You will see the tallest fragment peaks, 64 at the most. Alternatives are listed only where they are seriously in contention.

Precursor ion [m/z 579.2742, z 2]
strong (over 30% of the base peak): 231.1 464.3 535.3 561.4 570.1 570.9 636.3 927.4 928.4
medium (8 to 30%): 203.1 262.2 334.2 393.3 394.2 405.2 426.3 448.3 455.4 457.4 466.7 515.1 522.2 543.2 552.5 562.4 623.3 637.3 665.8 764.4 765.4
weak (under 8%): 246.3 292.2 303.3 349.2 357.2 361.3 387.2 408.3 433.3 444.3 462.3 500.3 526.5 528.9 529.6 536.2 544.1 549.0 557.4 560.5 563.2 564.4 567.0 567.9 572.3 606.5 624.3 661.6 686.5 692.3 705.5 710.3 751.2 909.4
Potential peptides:
1. TEYQTSSVSR - almost certain, 99%
Formula: C47H76N14O20
Monoisotopic mass: 1156.5360 Da
Share of listed intensity explained: 54%
Bonds covered: 8 of 9
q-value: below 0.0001
Precursor neutral mass: 1156.534 Da
Order not fixed by the main ion series: S9-R10
Interpreted peaks:
- y2, 262.2
- y3, 361.3
- y4, 448.3
- y5, 535.3
- y6, 636.3
- y7, 764.4
- y8, 927.4
- y8^2, 464.3
- y9^2, 528.9
- b2, 231.1
- b4, 522.2
- b5, 623.3
- b6, 710.3
- y8-H2O, 909.4
- y8-H2O^2, 455.4
- b6-H2O, 692.3
- a2, 203.1
- precursor-H2O^2, 570.1
- y5+i, 536.2
- y6+i, 637.3
- y7+i, 765.4
- y8+i, 928.4

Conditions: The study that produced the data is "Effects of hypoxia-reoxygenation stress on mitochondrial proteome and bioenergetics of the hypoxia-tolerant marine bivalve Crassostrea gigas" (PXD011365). Species sampled: Magallana gigas. Recorded for this sample: material: gill mitochondria; extract: phosphoprotein-enriched mitochondrial proteins. The protease used was trypsin. Fragment masses are of low resolution, good to about 0.5 m/z.